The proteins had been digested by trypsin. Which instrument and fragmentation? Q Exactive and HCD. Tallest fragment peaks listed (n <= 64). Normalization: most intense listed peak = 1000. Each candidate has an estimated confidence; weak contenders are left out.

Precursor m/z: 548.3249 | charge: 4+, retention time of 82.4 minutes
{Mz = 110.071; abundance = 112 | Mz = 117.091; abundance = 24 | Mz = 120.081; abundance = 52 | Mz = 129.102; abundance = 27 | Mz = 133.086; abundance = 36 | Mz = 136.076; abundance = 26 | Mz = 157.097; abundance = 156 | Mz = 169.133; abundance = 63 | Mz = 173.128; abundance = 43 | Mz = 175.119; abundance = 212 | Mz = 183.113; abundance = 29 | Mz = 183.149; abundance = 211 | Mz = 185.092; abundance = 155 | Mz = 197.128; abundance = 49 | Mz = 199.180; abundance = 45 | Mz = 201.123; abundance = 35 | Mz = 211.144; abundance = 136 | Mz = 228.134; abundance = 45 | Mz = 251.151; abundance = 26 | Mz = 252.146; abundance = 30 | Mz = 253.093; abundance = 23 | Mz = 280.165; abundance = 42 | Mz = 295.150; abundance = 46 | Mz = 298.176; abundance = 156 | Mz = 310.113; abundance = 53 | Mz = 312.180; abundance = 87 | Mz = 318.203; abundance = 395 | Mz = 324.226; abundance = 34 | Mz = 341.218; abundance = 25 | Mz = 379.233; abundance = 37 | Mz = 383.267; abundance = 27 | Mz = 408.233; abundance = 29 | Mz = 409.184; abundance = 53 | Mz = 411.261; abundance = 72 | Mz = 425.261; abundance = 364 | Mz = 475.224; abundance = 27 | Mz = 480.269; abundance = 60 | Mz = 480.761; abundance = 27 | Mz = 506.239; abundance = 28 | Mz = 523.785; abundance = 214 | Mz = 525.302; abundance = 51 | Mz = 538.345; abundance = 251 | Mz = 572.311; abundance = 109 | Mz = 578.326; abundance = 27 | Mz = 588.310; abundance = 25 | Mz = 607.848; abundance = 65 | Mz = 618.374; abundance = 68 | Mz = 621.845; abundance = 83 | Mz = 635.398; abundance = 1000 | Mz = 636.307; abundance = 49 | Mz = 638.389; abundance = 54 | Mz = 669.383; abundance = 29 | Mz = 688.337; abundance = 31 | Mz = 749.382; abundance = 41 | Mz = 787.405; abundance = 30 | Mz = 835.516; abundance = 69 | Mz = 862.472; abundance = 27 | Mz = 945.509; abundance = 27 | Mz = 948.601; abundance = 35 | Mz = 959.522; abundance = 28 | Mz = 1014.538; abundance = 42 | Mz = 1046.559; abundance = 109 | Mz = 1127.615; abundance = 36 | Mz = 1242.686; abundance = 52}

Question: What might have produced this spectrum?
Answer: SPLLNIVGHDPVLSIPLLHR
Est. probability: 99%

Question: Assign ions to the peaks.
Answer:
635.40  y5
318.20  y5^2+
425.26  y3
538.35  y4
523.79  b10^2+
175.12  y1
183.15  int PL-CO
298.18  b3
157.10  a2
185.09  b2
211.14  int PL
110.07  H immonium
1046.56  b10
572.31  b11^2+
312.18  y2
621.85  b12^2+
411.26  b4
835.52  y7
618.37  y5-NH3
169.13  int PV-CO
638.39  b6
310.11  int GHD
409.18  int VGHD
1242.69  b12
525.30  b5
197.13  int PV
295.15  y2-NH3
228.13  int LN
173.13  int LS-CO
280.17  b3-H2O
948.60  y8
201.12  int LS
324.23  int PLL
183.11  int LS-H2O
408.23  y3-NH3
669.38  b13-H2O^2+
383.27  a4
251.15  int LH
341.22  int LLN
253.09  int HD

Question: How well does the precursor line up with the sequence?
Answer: Calc. m/z 548.3244, error +0.9 ppm.

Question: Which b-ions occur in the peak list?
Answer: b2, b3, b4, b5, b6, b10, b11 and b12.

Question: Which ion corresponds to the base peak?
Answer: m/z 635.398, ion y5, the last 5 residues (PLLHR), charge 1+.